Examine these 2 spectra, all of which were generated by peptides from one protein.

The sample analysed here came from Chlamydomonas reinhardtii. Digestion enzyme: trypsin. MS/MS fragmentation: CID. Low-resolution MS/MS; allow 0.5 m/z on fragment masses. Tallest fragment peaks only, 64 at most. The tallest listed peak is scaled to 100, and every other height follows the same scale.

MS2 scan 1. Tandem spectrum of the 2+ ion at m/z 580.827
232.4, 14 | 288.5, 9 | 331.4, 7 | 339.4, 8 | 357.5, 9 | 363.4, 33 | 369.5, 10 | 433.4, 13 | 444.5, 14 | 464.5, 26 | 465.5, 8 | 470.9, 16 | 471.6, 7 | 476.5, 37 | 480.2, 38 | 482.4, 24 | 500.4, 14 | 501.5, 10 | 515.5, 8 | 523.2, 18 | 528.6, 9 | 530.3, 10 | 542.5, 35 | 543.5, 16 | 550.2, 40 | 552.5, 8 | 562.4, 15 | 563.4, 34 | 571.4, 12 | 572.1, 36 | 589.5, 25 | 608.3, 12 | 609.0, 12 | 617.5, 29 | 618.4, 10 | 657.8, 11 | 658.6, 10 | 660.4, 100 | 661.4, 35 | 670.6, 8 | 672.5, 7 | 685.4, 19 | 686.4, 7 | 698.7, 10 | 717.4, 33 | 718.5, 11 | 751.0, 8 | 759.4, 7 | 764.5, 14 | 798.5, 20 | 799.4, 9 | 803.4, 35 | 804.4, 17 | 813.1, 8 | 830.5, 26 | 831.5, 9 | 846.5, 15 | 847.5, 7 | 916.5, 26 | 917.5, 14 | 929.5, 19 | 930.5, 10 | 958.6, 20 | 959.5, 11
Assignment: TTQLQIIMGR [0.99]
Fragment annotation:
232.4, 14 "?" | 288.5, 9 "?" | 331.4, 7 "b3" | 339.4, 8 "?" | 357.5, 9 "?" | 363.4, 33 "y3" | 369.5, 10 "?" | 433.4, 13 "?" | 444.5, 14 "?" | 464.5, 26 "?" | 465.5, 8 "?" | 470.9, 16 "?" | 471.6, 7 "?" | 476.5, 37 "y4" | 480.2, 38 "y8++" | 482.4, 24 "?" | 500.4, 14 "?" | 501.5, 10 "?" | 515.5, 8 "?" | 523.2, 18 "?" | 528.6, 9 "?" | 530.3, 10 "y9++" | 542.5, 35 "?" | 543.5, 16 "?" | 550.2, 40 "?" | 552.5, 8 "?" | 562.4, 15 "?" | 563.4, 34 "?" | 571.4, 12 "?" | 572.1, 36 "prec-H2O++" | 589.5, 25 "y5" | 608.3, 12 "?" | 609.0, 12 "?" | 617.5, 29 "?" | 618.4, 10 "?" | 657.8, 11 "?" | 658.6, 10 "?" | 660.4, 100 "?" | 661.4, 35 "?" | 670.6, 8 "?" | 672.5, 7 "?" | 685.4, 19 "b6" | 686.4, 7 "b6 13C" | 698.7, 10 "?" | 717.4, 33 "y6" | 718.5, 11 "y6 13C" | 751.0, 8 "?" | 759.4, 7 "?" | 764.5, 14 "?" | 798.5, 20 "b7" | 799.4, 9 "b7 13C" | 803.4, 35 "?" | 804.4, 17 "?" | 813.1, 8 "?" | 830.5, 26 "y7" | 831.5, 9 "y7 13C" | 846.5, 15 "?" | 847.5, 7 "?" | 916.5, 26 "?" | 917.5, 14 "?" | 929.5, 19 "b8" | 930.5, 10 "b8 13C" | 958.6, 20 "y8" | 959.5, 11 "y8 13C"

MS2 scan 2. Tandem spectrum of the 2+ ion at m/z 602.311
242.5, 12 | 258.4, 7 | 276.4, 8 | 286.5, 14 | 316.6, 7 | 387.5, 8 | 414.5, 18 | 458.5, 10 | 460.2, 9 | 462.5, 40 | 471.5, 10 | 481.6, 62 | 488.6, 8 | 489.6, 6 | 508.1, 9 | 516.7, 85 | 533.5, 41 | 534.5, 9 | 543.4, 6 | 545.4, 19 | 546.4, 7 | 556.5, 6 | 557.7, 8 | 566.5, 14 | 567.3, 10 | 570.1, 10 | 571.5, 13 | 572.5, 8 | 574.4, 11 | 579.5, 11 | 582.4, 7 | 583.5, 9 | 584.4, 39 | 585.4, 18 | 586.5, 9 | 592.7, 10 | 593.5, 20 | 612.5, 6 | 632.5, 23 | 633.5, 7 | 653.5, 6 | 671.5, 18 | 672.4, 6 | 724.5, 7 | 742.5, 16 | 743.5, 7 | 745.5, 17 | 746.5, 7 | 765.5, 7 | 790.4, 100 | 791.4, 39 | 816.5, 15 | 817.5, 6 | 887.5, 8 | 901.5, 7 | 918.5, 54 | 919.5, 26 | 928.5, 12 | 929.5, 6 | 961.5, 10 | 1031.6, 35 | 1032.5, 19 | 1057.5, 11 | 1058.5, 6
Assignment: TALQWAAWEK [0.99]
Fragment annotation:
242.5, 12 "?" | 258.4, 7 "?" | 276.4, 8 "y2" | 286.5, 14 "b3" | 316.6, 7 "?" | 387.5, 8 "?" | 414.5, 18 "b4" | 458.5, 10 "?" | 460.2, 9 "?" | 462.5, 40 "y3" | 471.5, 10 "?" | 481.6, 62 "?" | 488.6, 8 "?" | 489.6, 6 "?" | 508.1, 9 "?" | 516.7, 85 "y8++" | 533.5, 41 "y4" | 534.5, 9 "y4 13C" | 543.4, 6 "?" | 545.4, 19 "?" | 546.4, 7 "?" | 556.5, 6 "?" | 557.7, 8 "?" | 566.5, 14 "?" | 567.3, 10 "?" | 570.1, 10 "?" | 571.5, 13 "?" | 572.5, 8 "?" | 574.4, 11 "?" | 579.5, 11 "?" | 582.4, 7 "b5-H2O" | 583.5, 9 "b5-NH3" | 584.4, 39 "?" | 585.4, 18 "?" | 586.5, 9 "?" | 592.7, 10 "?" | 593.5, 20 "prec-H2O++" | 612.5, 6 "?" | 632.5, 23 "?" | 633.5, 7 "?" | 653.5, 6 "b6-H2O" | 671.5, 18 "b6" | 672.4, 6 "b6 13C" | 724.5, 7 "b7-H2O" | 742.5, 16 "b7" | 743.5, 7 "b7 13C" | 745.5, 17 "?" | 746.5, 7 "?" | 765.5, 7 "?" | 790.4, 100 "y6" | 791.4, 39 "y6 13C" | 816.5, 15 "?" | 817.5, 6 "?" | 887.5, 8 "?" | 901.5, 7 "y7-NH3" | 918.5, 54 "y7" | 919.5, 26 "y7 13C" | 928.5, 12 "b8" | 929.5, 6 "b8 13C" | 961.5, 10 "?" | 1031.6, 35 "y8" | 1032.5, 19 "y8 13C" | 1057.5, 11 "b9" | 1058.5, 6 "b9 13C"

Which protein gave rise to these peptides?
ABC transporter domain-containing protein (CHLRE_08g372250v5, A0A2K3DH98).

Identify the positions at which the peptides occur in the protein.
TTQLQIIMGR (157-166), TALQWAAWEK (372-381).

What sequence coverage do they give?
The peptides include 20 of the 706 residues of the protein (3%).